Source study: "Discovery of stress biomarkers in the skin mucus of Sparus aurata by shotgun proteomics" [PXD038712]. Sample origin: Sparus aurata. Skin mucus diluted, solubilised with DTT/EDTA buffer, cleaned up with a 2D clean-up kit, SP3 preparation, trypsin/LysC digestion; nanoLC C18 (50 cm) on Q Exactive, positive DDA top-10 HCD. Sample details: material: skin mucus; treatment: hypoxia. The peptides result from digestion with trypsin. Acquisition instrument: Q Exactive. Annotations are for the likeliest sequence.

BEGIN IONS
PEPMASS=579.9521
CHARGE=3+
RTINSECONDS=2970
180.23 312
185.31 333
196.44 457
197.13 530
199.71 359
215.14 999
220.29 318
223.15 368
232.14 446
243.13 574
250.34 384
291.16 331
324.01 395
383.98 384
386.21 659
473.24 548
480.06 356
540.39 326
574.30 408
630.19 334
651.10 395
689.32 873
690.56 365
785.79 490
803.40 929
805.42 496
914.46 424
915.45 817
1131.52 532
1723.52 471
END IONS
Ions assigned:
215.14: a2
803.40: b8-H2O
689.32: y6
386.21: y3
243.13: b2
473.24: y4
1131.52: y10
574.30: y5
Top candidate: ELGAVHVDVEDTSPNR
Probability: 0.90
Chemical formula: C72H116N22O28
Calculated monoisotopic mass: 1736.8329 Da
Explained intensity: 38%
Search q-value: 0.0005